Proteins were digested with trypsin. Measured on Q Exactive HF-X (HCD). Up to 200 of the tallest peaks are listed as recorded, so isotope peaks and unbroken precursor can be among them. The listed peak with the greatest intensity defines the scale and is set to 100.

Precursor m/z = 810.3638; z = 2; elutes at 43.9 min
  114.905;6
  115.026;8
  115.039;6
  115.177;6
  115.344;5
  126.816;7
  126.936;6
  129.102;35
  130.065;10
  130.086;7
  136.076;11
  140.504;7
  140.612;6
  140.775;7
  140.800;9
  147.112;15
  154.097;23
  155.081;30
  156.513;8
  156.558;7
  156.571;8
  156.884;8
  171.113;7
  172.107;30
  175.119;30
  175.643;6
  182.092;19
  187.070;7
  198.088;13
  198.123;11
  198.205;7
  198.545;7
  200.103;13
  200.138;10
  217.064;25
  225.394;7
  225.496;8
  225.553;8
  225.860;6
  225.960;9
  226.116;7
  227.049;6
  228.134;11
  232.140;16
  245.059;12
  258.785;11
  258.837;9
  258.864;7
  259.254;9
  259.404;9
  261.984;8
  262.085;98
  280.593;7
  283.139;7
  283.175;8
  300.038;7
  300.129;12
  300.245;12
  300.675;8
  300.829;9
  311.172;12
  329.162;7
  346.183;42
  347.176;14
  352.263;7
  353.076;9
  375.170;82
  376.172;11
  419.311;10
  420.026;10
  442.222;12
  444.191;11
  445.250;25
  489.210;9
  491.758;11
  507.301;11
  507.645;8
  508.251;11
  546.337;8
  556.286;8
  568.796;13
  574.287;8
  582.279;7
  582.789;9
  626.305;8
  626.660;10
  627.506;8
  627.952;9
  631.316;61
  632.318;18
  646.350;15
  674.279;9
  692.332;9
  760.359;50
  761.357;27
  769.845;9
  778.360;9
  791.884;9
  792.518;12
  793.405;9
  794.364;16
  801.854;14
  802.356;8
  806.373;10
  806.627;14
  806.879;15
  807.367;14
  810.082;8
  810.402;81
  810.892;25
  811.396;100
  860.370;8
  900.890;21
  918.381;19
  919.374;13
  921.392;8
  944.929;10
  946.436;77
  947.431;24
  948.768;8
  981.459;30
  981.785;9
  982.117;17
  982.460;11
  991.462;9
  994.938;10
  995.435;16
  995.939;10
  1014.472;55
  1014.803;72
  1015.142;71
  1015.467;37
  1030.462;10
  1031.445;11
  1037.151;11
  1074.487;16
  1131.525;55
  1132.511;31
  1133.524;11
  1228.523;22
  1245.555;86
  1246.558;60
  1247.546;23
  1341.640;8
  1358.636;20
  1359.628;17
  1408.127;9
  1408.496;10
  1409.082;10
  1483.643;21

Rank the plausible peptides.
#1 M(+15.99)NINGQWEGEVNGR (confident, 99%)

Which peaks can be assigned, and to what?
ion	m/z
y1	175.119
b2-CH4SO	198.088
y2	232.140
b2-NH3	245.059
b2	262.085
internal NGQ	300.129
b3-CH4SO	311.172
y3-NH3	329.162
y3	346.183
a3	347.176
b3	375.170
b3+i	376.172
y4	445.250
b4	489.210
y5-H2O	556.286
y5	574.287
y6	631.316
y6+i	632.318
y7	760.359
y7+i	761.357
prec-CH4SO²⁺	778.360
prec-NH3²⁺	801.854
prec-NH3²⁺+i	802.356
b7	860.370
y8	946.436
y8+i	947.431
y9	1074.487
y10	1131.525
y11-NH3	1228.523
y11	1245.555
y11+i	1246.558
y12	1358.636